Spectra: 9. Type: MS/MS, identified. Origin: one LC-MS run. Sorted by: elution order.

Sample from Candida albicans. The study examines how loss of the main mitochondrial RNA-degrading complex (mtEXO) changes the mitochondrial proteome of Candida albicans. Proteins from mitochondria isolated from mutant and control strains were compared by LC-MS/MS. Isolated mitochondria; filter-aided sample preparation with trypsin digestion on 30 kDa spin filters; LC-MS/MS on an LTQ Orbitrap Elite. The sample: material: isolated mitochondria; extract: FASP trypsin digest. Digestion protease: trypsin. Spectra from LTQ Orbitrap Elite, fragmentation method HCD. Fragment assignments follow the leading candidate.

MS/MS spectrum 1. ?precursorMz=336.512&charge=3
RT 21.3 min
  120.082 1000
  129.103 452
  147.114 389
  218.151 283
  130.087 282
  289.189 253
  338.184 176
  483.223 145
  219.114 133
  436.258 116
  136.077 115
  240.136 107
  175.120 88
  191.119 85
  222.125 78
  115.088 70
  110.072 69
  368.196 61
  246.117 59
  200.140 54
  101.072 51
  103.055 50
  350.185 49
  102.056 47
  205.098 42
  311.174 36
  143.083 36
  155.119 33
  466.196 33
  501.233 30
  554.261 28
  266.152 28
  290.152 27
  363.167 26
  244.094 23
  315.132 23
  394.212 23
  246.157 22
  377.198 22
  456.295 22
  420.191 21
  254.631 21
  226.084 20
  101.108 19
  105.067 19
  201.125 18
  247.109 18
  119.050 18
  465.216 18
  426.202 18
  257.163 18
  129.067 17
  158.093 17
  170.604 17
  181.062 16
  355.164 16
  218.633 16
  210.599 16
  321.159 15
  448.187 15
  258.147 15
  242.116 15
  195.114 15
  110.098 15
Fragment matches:
imm(F)	120.082
y1-H2O	129.103
y1	147.114
y2	218.151
y1-NH3	130.087
y3	289.189
b4-H2O	483.223
int(AF)	219.114
y4	436.258
b2-H2O	240.136
int(AF-CO)	191.119
int(AA-CO)	115.088
b3-H2O	368.196
y2-H2O	200.140
imm(Q)	101.072
a1	102.056
int(AA)	143.083
b4	501.233
b5-H2O	554.261
int(AFA)	290.152
int(QD)	244.094
int(QDA)	315.132
imm(K)	101.108
y2-NH3	201.125
int(KQ)	257.163
y4 2+	218.633
b2	258.147
b4-H2O 2+	242.116
Proposed peptides:
#1 EKQDAFAAK	0.99
Molecular formula: C44H70N12O15 | Bond coverage: 6 of 8 | Taxon: Candida albicans | Order not fixed by the main ion series: E1-K2, Q3-D4

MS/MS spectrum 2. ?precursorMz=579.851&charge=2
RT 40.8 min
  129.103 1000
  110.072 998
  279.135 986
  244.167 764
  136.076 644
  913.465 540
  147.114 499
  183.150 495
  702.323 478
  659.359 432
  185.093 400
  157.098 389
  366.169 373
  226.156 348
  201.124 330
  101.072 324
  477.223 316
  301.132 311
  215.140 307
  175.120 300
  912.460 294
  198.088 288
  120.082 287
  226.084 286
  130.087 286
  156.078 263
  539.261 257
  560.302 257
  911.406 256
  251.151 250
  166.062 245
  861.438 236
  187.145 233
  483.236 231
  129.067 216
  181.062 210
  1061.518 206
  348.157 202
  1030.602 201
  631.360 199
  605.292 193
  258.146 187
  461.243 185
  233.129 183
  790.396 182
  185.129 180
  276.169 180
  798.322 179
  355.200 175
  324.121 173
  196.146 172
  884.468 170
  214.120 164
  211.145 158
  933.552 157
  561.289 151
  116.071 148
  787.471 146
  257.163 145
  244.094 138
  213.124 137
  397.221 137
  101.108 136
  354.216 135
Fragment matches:
y1-H2O	129.103
y2	244.167
imm(Y)	136.076
y1	147.114
b2	226.156
imm(Q)	101.072
y1-NH3	130.087
y9	1030.602
y3-NH3	355.200
y8	933.552
b7	787.471
a1	101.108
y3-H2O	354.216
Proposed peptides:
#1 KPSYLVVQPK	0.99
Molecular formula: C55H91N13O14 | Bond coverage: 5 of 9 | Taxon: Candida albicans | Order not fixed by the main ion series: S3-V7

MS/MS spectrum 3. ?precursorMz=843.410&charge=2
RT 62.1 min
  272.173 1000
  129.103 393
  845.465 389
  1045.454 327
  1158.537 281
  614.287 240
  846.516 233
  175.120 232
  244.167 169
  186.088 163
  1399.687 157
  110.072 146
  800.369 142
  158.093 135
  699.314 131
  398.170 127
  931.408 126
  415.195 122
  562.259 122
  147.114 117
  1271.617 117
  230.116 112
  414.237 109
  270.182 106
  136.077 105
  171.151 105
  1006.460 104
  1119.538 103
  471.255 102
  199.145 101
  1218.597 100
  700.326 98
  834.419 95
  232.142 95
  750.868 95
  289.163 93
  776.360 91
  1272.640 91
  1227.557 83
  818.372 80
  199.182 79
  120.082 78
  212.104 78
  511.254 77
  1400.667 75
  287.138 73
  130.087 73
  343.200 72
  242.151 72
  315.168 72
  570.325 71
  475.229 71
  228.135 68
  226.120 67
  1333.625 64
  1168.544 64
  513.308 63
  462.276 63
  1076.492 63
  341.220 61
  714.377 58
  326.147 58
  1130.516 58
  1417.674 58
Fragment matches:
y9	1045.454
y10	1158.537
y1	175.120
b2	186.088
y13	1399.687
imm(H)	110.072
y7	800.369
a2	158.093
y6	699.314
b5-NH3	398.170
y8	931.408
b5	415.195
y5	562.259
y11	1271.617
int(ATG)	230.116
y14 2+	750.868
y2	289.163
int(ATG-H2O)	212.104
b6-NH3	511.254
b3	287.138
int(TGAL)	343.200
int(GAL)	242.151
y4	475.229
int(LLN)	341.220
b4-H2O	326.147
Proposed peptides:
#1 NATGALLNMTHSGENR	0.99
Molecular formula: C67H112N24O25S | Bond coverage: 12 of 15 | Taxon: Candida albicans | Order not fixed by the main ion series: N1-A2, G4-A5, G13-E14

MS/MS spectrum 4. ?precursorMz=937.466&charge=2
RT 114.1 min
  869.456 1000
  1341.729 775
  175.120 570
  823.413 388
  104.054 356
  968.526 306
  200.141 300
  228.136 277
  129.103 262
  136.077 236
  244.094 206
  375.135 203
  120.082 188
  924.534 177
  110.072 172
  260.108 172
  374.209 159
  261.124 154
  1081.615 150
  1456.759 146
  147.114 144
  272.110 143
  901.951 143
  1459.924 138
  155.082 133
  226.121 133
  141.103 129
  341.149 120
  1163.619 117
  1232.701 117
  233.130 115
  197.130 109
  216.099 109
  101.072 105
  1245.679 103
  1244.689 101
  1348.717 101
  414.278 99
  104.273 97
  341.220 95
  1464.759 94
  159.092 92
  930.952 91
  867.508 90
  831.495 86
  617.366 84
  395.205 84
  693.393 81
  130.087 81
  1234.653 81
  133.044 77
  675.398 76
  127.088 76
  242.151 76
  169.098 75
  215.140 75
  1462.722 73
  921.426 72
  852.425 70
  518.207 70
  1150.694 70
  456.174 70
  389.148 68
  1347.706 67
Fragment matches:
y1	175.120
y18 2+	901.951
b3	226.121
a2	141.103
y12	1232.701
y13 iso1	1348.717
y7	831.495
y5	617.366
b2	169.098
y14	1462.722
y13	1347.706
Proposed peptides:
#1 APGADDDGSGTVTILESLR	0.90
Molecular formula: C77H128N22O32 | Bond coverage: 9 of 18 | Taxon: Candida albicans | Order not fixed by the main ion series: A4-D5, G8-V12, T13-I14, L15-L18
Probably mixed in: GTMQDPYLVPTYIGYR (2+), giving y3 395.205, y7 869.456, y8 968.526, y9 1081.615, y11 1341.729, y12 1456.759

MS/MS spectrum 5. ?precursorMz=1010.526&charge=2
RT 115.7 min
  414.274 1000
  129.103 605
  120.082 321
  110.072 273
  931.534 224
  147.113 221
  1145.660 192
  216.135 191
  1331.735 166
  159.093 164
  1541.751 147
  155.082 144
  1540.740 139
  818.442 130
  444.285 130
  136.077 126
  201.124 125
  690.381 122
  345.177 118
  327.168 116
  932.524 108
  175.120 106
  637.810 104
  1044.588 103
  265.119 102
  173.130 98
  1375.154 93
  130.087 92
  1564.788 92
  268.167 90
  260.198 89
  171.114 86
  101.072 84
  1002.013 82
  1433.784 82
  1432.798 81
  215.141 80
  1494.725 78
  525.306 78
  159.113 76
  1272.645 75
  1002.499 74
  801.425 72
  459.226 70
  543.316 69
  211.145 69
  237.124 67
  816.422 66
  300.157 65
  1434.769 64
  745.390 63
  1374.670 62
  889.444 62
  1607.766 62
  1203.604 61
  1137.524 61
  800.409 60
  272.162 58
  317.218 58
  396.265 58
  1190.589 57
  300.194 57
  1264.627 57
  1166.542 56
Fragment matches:
y4	414.274
y1-H2O	129.103
imm(F)	120.082
y8	931.534
y1	147.113
y10	1145.660
b2	216.135
y11	1331.735
imm(W)	159.093
int(PG)	155.082
y7	818.442
y6	690.381
b3	345.177
b3-H2O	327.168
y1-NH3	130.087
int(PGL)	268.167
y2	260.198
int(GL)	171.114
imm(Q)	101.072
prec-NH3 2+	1002.013
y12	1432.798
int(TI)	215.141
y5-H2O	525.306
y7-NH3	801.425
b4	459.226
y5	543.316
y3	317.218
y4-H2O	396.265
y3-NH3	300.194
Proposed peptides:
#1 SKENETWTIIQFEPGLK	0.99
Molecular formula: C92H142N22O29 | Bond coverage: 14 of 16 | Taxon: Candida albicans | Order not fixed by the main ion series: S1-K2, T8-I9

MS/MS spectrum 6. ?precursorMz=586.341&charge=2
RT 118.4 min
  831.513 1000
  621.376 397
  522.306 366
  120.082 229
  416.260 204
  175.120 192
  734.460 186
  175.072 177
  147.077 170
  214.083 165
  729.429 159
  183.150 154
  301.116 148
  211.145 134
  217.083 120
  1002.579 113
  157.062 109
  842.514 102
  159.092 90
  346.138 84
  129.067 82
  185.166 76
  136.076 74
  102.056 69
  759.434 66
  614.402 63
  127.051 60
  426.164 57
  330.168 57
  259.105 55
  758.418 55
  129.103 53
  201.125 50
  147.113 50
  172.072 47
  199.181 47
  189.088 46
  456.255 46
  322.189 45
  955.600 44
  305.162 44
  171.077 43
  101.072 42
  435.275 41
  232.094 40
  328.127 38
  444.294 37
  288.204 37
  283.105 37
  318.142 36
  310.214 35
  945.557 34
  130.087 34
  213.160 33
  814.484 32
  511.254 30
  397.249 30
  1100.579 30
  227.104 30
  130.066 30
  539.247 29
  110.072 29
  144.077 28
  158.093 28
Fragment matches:
y1	175.120
y6	729.429
b2	217.083
y7	842.514
y5	614.402
b3	330.168
a2	189.088
y8	955.600
y2	288.204
y1-NH3	158.093
Proposed peptides:
#1 TDLIDNLVLR	0.90
Molecular formula: C51H90N14O17 | Bond coverage: 6 of 9 | Taxon: Candida albicans | Order not fixed by the main ion series: T1-D2, N6-V8

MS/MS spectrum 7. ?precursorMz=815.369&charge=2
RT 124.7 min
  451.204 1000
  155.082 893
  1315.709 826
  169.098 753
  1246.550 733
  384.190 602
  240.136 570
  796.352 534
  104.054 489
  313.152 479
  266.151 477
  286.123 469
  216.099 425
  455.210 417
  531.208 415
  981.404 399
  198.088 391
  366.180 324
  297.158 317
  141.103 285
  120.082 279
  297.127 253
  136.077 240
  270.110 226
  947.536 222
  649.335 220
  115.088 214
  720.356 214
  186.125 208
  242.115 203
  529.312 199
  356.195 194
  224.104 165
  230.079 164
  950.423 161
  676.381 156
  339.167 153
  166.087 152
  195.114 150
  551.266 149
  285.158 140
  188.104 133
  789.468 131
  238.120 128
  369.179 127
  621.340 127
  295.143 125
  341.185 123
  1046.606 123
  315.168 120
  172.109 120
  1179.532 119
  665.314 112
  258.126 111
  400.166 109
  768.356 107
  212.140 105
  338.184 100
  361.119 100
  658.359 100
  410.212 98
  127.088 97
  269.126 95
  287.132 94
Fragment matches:
y4	451.204
y13	1246.550
b5	384.190
int(PAA)	240.136
imm(M)	104.054
b4	313.152
int(APP)	266.151
int(PGM)	286.123
int(PGMGGM)	531.208
y10	981.404
b5-H2O	366.180
imm(F)	120.082
y2	297.127
b8	649.335
b3	242.115
a5	356.195
b3-H2O	224.104
y1	166.087
int(PPAPGM)	551.266
a4	285.158
a8	621.340
b4-H2O	295.143
b14	1179.532
int(PGMGG)	400.166
Proposed peptides:
#1 GSPAAPPAPGMGGMPGMF	0.90
Molecular formula: C71H108N18O20S3 | Bond coverage: 7 of 17 | Taxon: Candida albicans | Order not fixed by the main ion series: G1-P3, P6-A8, P9-M14, P15-G16
Probably mixed in: NTVPGDVSALFPSGLR (2+), giving b2 216.099, b3 315.168, y5 529.312, y6 676.381, y7 789.468, y9 947.536, y10 1046.606, y13 1315.709

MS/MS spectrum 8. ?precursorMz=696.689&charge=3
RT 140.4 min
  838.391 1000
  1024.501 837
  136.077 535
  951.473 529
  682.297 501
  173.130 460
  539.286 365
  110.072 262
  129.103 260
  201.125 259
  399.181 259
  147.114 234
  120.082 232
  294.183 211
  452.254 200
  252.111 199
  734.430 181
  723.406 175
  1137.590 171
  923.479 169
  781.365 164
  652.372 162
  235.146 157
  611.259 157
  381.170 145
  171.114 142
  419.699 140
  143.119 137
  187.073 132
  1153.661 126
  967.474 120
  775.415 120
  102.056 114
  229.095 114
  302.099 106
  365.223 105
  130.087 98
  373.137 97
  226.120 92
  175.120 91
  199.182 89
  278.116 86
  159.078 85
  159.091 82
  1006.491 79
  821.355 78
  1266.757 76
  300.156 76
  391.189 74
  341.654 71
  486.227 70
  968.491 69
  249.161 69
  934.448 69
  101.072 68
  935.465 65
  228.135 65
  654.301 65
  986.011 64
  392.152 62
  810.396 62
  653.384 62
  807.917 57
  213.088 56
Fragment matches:
b8	838.391
y10	1024.501
b9	951.473
b6	682.297
int(LS-CO)	173.130
y5	539.286
imm(H)	110.072
y1-H2O	129.103
int(LS)	201.125
b3	399.181
y1	147.114
imm(F)	120.082
y2	294.183
y4	452.254
b2	252.111
y7	723.406
y11	1137.590
a9	923.479
b7	781.365
y6	652.372
b5	611.259
b3-H2O	381.170
int(AV)	171.114
b8 2+	419.699
int(AV-CO)	143.119
int(DA)	187.073
y9	967.474
imm(E)	102.056
int(GED)	302.099
y3	365.223
y1-NH3	130.087
int(GEDA)	373.137
int(SA)	159.078
y10-H2O	1006.491
b8-NH3	821.355
int(IGE)	300.156
b7 2+	391.189
b6 2+	341.654
b9-NH3	934.448
int(AVG)	228.135
a6	654.301
b16-NH3 2+	810.396
int(PD)	213.088
Proposed peptides:
#1 HNFPDAVGLIGEDALSSAFK	0.99
Molecular formula: C94H142N24O30 | Bond coverage: 16 of 19 | Taxon: Candida albicans | Order not fixed by the main ion series: H1-N2, P4-D5, E12-D13

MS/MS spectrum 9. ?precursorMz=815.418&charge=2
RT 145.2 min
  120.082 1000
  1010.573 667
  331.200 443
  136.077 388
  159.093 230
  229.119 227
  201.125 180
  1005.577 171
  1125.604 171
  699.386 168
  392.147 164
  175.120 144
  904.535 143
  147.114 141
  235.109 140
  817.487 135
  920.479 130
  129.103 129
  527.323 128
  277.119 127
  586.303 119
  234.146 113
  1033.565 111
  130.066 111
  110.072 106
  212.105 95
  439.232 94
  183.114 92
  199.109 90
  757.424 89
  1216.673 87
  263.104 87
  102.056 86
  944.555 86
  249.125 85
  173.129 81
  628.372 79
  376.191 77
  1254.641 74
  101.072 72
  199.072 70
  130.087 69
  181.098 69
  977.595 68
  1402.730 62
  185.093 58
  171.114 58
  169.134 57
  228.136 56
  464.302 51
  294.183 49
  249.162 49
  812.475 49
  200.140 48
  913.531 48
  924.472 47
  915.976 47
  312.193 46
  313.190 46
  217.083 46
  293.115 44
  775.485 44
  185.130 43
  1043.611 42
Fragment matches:
imm(F)	120.082
y8	1010.573
imm(Y)	136.077
b2	229.119
a2	201.125
y9	1125.604
y5	699.386
int(DFE)	392.147
y1	175.120
int(DF-CO)	235.109
int(FE)	277.119
y4	586.303
y3	439.232
int(PT)	199.109
int(DF)	263.104
imm(E)	102.056
int(FE-CO)	249.125
b3	376.191
y10	1254.641
int(PT-H2O)	181.098
int(PT-CO)	171.114
int(PTI-H2O)	294.183
y6	812.475
y7	913.531
int(PTI)	312.193
Proposed peptides:
#1 LDFEDPTILFYTR	0.99
Molecular formula: C77H112N16O23 | Bond coverage: 10 of 12 | Taxon: Candida albicans | Order not fixed by the main ion series: L1-D2, Y11-T12